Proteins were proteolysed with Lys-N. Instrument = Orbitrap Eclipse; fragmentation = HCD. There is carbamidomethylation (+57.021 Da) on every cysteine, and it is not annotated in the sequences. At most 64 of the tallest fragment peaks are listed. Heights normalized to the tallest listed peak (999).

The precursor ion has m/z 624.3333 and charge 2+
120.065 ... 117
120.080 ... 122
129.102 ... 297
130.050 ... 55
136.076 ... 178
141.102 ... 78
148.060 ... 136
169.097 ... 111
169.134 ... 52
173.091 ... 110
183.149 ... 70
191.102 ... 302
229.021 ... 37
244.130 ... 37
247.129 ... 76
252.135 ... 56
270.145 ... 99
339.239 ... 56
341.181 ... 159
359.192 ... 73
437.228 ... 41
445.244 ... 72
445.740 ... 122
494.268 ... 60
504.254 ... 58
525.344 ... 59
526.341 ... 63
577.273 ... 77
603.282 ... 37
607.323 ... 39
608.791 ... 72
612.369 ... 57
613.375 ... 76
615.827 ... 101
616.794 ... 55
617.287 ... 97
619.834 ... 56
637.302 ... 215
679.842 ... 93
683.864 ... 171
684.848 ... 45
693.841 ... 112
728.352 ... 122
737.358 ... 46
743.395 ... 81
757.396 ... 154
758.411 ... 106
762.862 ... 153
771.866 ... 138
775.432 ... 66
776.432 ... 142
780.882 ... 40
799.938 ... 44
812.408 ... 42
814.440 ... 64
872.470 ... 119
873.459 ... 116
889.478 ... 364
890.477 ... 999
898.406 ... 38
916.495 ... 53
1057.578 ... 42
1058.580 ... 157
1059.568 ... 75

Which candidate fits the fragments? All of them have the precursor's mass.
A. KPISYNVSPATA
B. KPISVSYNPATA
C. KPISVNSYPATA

B, KPISVSYNPATA.

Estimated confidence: very high, 99%
Annotation:
- 136.076: imm. Y
- 173.091: y2-H2O
- 191.102: y2
- 244.130: y3-H2O
- 252.135: internal-PAT-H2O
- 270.145: internal-PAT
- 339.239: b3
- 341.181: y4-H2O
- 359.192: y4
- 445.244: b8++
- 525.344: b5
- 612.369: b6
- 615.827: precursor-NH3++
- 758.411: b7-NH3
- 775.432: b7
- 889.478: b8
- 1057.578: b10